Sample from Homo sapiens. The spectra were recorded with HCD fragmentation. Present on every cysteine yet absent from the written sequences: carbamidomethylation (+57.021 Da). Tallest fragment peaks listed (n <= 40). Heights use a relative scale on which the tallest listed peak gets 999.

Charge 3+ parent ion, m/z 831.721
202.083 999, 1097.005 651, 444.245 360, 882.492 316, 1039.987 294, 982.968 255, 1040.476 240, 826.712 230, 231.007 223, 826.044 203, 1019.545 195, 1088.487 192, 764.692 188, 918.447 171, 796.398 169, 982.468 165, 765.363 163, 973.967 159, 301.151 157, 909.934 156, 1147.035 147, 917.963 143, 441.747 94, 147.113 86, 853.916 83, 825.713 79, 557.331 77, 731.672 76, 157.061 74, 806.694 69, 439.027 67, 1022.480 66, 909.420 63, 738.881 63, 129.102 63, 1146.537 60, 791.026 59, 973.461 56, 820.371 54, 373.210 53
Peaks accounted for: y1 +K (147.113) | y4 +PAE (444.245) | y5 +L (557.331) | y8 +PEV (882.492) | y8(2+) (441.747) | y9 +H (1019.545) | y13(2+) (738.881) | y14(2+) +D (796.398) | y15(2+) +D (853.916) | y17(2+) +EQ (982.468) | y18(2+) +D (1039.987) | y19(2+) +N (1097.005) | y19(3+) (731.672) | y20(2+) +V (1146.537) | y20(3+) (764.692) | b2 +SN (202.083) | b3 +V (301.151) | y1-H2O (129.102) | y17-H2O(2+) (973.461) | y19-NH3(2+) (1088.487) | parent-H2O(3+) (825.713) | parent-NH3(3+) (826.044) | y17(2+) iso1 (982.968) | y20(2+) iso1 (1147.035)
Possible peptides:
1. SNVNDEQDDEAEKHPEVLPAEK	99%
Modified residues: none
Molecular formula: C103H161N29O43
Intensity explained: 72%
Source protein: RalBP1-associated Eps domain-containing protein 1 (REPS1, Q96D71)
Organism: Homo sapiens
Order not fixed by the main ion series: S1-N2, E6-Q7, E10-K13, P15-V17, P19-E21